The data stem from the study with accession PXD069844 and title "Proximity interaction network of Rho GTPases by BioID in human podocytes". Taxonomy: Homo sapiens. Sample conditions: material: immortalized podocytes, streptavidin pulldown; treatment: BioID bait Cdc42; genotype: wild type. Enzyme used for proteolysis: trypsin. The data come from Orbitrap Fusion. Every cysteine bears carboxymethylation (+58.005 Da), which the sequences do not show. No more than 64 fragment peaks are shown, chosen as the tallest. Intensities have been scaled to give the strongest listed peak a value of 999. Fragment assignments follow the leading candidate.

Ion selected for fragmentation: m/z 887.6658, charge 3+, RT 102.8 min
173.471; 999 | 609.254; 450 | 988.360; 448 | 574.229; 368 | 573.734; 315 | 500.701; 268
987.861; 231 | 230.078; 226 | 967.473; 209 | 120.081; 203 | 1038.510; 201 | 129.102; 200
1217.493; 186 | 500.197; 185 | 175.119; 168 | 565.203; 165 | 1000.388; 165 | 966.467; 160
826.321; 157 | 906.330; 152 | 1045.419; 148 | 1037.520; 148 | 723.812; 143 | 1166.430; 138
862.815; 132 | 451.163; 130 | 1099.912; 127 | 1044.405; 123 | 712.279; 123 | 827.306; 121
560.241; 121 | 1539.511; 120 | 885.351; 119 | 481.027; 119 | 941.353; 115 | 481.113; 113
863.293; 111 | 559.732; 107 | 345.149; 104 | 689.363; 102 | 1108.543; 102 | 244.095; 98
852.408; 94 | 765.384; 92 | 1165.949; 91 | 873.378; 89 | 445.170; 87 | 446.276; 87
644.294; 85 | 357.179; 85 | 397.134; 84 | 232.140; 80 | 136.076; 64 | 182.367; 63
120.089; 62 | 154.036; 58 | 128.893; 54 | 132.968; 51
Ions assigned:
175.119 → y1+
451.163 → y3+
565.203 → y4+
712.279 → y5+
826.321 → y6+
941.353 → y7+
1539.511 → y11+
862.815 → y13++
906.330 → y14++
987.861 → y15++
1044.405 → y16++
1165.949 → y18++
230.078 → b2+
445.170 → b4+
1099.912 → y17-H2O++
357.179 → internal NEI
120.081 → imm. F
136.076 → imm. Y
988.360 → y15++ M+1
Candidates: {"DNTNEIYSGKFCECDNFNCDR": "99%"}
Modified residues: only the fixed ones | Calculated mass: 2659.9737 Da | Precursor error: +0.7 ppm | Cleavages seen: 14 of 20 | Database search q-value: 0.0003 | Taxon: Homo sapiens | Measured neutral mass: 2659.976 Da